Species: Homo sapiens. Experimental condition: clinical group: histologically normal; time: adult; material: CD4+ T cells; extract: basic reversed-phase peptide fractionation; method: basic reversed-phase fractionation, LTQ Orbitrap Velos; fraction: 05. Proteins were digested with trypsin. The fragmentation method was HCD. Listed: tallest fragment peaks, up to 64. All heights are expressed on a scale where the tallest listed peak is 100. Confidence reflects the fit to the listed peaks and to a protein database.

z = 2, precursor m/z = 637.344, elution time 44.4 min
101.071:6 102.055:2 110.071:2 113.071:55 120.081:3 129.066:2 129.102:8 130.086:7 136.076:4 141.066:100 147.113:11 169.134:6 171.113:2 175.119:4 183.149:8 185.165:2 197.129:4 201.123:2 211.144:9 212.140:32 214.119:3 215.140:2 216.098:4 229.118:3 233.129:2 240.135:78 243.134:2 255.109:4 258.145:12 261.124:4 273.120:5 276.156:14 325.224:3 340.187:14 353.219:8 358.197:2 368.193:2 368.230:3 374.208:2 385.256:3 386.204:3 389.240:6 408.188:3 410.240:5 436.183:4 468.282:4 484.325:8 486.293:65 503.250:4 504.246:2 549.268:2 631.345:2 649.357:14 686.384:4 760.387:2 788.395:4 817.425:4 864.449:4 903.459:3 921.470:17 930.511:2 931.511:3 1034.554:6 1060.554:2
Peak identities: {"y1": 147.113, "y2": 276.156, "y3": 389.240, "y4": 486.293, "y5": 649.357, "y7": 864.449, "y8": 921.470, "y9": 1034.554, "b1": 141.066, "b2": 240.135, "b3": 353.219, "b4": 410.240, "b7": 788.395, "y1-H2O": 129.102, "y1-NH3": 130.086, "y2-H2O": 258.145, "y4-H2O": 468.282, "y5-H2O": 631.345, "y6-NH3": 760.387, "y8-H2O": 903.459, "a1": 113.071, "a2": 212.140, "a3": 325.224, "int. IG": 171.113, "int. PL-CO": 183.149, "int. PL": 211.144, "int. LE-CO": 215.140, "int. SQ": 216.098, "int. YP-CO": 233.129, "int. LE": 243.134, "int. GSQ-H2O": 255.109, "int. YP": 261.124, "int. GSQ": 273.120, "int. PLE": 340.187, "int. YPL": 374.208, "int. IGSQ": 386.204, "int. GSQY": 436.183, "int. YPLE": 503.250, "Q immonium": 101.071, "E immonium": 102.055, "Y immonium": 136.076}
Best candidate: [+43.0058]-PVIGSQYPLEK
Reliability: almost certain
Mods: carbamylation on the N-terminus
Molecular formula: C58H92N14O18
Cleavages seen: 9 of 10
Protein match: Quinone oxidoreductase (CRYZ, Q08257)
Location: 297-307
Observed mass: 1272.673 Da
Order taken from the database: S5-Q6